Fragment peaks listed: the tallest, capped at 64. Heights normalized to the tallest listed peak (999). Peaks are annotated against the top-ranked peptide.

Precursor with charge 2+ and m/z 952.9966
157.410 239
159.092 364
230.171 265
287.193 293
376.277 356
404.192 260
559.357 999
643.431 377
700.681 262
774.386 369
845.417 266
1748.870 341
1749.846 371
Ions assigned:
559.357 y5
287.193 b1
774.386 b6
845.417 b7
230.171 tag ion
Proposed peptide: (tmt)-GAGTEEAC(cam)LIDILASR
Est. probability: 90%
Other contenders: none found
Modified residues: a TMT 6/10/11-plex tag on the N-terminus and carbamidomethylation on C8 | Calculated mass: 1903.9876 Da | Precursor error: -4.7 ppm | Bonds covered: 4 of 15 | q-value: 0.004 | From protein: Annexin A4 isoform X1 (anxa4, A0AC58GJ28) | Residues: 103-118 | Order not shown by the fragments: A2-E6, C8-D11, I12-R16

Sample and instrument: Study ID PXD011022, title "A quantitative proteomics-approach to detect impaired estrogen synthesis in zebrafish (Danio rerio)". The sample was prepared from Danio rerio. Experimental condition: material: liver; time: 21 days exposure. Enzymatic digestion was performed using trypsin. Spectrometer: Q Exactive.